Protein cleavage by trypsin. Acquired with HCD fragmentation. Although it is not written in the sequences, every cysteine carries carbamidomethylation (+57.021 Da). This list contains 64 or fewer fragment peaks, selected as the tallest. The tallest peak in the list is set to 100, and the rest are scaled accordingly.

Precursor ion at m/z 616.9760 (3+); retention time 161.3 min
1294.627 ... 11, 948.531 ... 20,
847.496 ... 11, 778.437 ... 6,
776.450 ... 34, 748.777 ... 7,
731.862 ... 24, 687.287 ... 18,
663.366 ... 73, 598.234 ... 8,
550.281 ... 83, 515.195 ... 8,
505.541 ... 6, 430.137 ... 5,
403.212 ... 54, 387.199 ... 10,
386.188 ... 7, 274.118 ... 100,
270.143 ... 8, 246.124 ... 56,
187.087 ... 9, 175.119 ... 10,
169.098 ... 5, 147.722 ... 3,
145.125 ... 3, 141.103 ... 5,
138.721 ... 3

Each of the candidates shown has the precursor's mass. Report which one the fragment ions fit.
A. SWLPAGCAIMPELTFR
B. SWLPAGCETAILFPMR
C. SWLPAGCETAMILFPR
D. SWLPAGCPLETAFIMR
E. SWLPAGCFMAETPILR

B, i.e. SWLPAGCETAILFPMR.

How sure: 99%
Interpreted peaks: 175.119 is y1 +R | 403.212 is y3 +PM | 550.281 is y4 +F | 663.366 is y5 +L | 776.450 is y6 +I | 948.531 is y8 +TA | 1294.627 is y11 +GCE | 731.862 is y13^2 +PA | 274.118 is b2 +SW | 387.199 is b3 +L | 386.188 is y3-NH3 | 246.124 is a2 | 141.103 is int. PA-CO | 169.098 is int. PA | 515.195 is int. PAGCE